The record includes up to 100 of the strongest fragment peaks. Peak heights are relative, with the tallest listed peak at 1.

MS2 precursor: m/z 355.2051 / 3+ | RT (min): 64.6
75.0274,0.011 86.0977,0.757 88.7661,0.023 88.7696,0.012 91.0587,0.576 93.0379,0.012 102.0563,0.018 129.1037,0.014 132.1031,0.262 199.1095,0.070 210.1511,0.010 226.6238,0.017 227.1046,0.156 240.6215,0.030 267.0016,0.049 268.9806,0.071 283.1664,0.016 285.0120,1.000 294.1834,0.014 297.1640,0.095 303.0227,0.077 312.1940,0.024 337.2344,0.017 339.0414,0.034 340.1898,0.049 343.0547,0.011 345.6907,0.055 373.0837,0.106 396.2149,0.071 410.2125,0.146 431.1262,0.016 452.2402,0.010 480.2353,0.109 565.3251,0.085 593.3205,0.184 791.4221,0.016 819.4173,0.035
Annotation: 86.0977 Imm-L/I, 102.0563 Imm-E, 132.1031 y1, 240.6215 b4^2, 297.1640 b5^2, 340.1898 int. LPE, 345.6907 b6^2, 410.2125 b7^2, 452.2402 a4, 480.2353 b4, 565.3251 a5, 593.3205 b5, 791.4221 a7, 819.4173 b7
Peptide candidates:
1. REGHLPEIL (near certain, 99%)
Theoretical neutral mass: 1062.5822 Da
Error: +10.6 ppm
From protein: Cystine/glutamate transporter (SLC7A11, Q9UPY5)
Position in protein: 347-355
Protein's organism: Homo sapiens
Observed mass: 1062.593 Da
Stretches of unproven order: R1-H4

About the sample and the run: The biological material was derived from Homo sapiens. Conditions of this sample: strain: HAP1; material: cultured cells; extract: HLA class I immunopeptides (W6/32 immunoprecipitation). The peptides went into the measurement without being digested by a protease. MS/MS on Q Exactive HF, fragmentation by HCD.